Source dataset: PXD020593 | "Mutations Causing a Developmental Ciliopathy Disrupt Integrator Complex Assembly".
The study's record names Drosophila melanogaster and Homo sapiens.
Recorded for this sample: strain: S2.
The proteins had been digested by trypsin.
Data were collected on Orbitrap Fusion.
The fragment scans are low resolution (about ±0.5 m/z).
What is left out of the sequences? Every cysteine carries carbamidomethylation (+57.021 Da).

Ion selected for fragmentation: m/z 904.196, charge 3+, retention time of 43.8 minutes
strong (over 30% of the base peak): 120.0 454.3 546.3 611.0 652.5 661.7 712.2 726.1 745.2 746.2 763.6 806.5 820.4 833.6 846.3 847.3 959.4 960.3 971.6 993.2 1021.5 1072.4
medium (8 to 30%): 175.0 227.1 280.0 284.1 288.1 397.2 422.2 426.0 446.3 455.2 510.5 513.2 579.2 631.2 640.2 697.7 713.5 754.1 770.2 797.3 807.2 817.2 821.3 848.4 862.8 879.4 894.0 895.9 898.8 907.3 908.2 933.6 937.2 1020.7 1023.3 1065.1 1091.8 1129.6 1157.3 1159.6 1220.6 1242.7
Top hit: RLPLVTNLLAETFGIILTPLDATTK
Estimated confidence: very high, 99%
Elemental formula: C125H212N30O36; Calculated monoisotopic mass: 2709.5681 Da; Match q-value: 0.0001; Species: Drosophila melanogaster; Order not fixed by the main ion series: R1-V5, T6-L8, L9-A10, P19-K25
Fragment assignments: 120.0 is imm. F, 175.0 is y3^2+ or b3-18^2+, 454.3 is b8^2+, 546.3 is b10^2+, 579.2 is b5, 611.0 is b11^2+, 631.2 is y6-17, 661.7 is b12^2+, 745.2 is y7, 746.2 is y7 isotope, 763.6 is b14^2+, 820.4 is b15^2+, 846.3 is y8, 847.3 is y8 isotope, 907.3 is b8, 959.4 is y9, 960.3 is y9 isotope, 1072.4 is y10, 1220.6 is b11, 1242.7 is y12